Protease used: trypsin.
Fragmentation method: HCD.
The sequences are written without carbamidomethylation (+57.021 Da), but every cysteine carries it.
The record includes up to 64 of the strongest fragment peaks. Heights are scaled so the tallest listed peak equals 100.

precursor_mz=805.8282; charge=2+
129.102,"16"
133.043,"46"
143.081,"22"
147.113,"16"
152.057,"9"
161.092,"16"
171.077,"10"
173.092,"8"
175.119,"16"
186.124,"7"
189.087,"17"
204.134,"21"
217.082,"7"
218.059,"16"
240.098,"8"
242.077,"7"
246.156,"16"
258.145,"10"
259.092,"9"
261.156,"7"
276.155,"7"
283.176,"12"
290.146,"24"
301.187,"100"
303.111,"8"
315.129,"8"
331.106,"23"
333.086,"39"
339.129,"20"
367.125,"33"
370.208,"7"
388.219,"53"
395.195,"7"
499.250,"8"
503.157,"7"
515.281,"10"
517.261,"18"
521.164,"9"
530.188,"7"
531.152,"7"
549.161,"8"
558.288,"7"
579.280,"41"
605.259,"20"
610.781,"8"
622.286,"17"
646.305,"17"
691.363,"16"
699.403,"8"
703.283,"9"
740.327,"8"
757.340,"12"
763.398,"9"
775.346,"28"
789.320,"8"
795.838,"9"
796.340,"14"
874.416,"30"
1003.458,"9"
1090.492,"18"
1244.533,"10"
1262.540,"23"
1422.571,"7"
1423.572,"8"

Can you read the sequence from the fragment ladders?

Given a precursor m/z of 805.8282 and a charge of 2+, the neutral mass equals 1609.642 Da.

For the y series, read from the C-terminus and start from water plus a proton (19.018):
y1 147.113: +128.095 = K
y2 204.134: +57.021 = G
y3 301.187: +97.053 = P
y4 388.219: +87.032 = S
y5 517.261: +129.042 = E
y6 646.305: +129.044 = E
y7 775.346: +129.041 = E
y8 874.416: +99.070 = V
y9 1003.458: +129.042 = E
y10 1090.492: +87.034 = S
y12 1262.540: +172.048 = maybe D + G; order not shown
y13 1422.571: +160.031 = C(+57.02)
From the last y ion up to MH+: 188.08 = maybe G + M, or S + T; order not shown

The b series is read from the N-terminus and starts from a proton (1.007):
b2 189.087: +188.080 = maybe G + M, or S + T; order not shown
b 521.164: +332.077 = an unresolved gap

These singly charged ions give only part of the sequence: [188.080]C[172.048]SEVEEESPGK.

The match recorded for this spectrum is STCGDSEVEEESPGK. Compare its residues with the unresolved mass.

188.080 = ST (calculated 188.080)
172.048 = GD (calculated 172.048)
Its calculated mass is 1609.641 Da, and the precursor gives 1609.642.

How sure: high
Fragment annotation: 147.11 (y1 +K), 204.13 (y2 +G), 301.19 (y3 +P), 388.22 (y4 +S), 517.26 (y5 +E), 646.31 (y6 +E), 775.35 (y7 +E), 874.42 (y8 +V), 1003.46 (y9 +E), 1090.49 (y10 +S), 1262.54 (y12 +GD), 1422.57 (y13 +C), 189.09 (b2 +ST), 521.16 (b5 +CGD), 129.10 (y1-H2O), 186.12 (y2-H2O), 283.18 (y3-H2O), 370.21 (y4-H2O), 499.25 (y5-H2O), 757.34 (y7-H2O), 1244.53 (y12-H2O), 171.08 (b2-H2O), 331.11 (b3-H2O), 503.16 (b5-H2O), 161.09 (a2), 217.08 (int SE), 218.06 (int CG), 259.09 (int EE), 333.09 (int CGD), 133.04 (C(cam) immonium), 1423.57 (y13 M+1)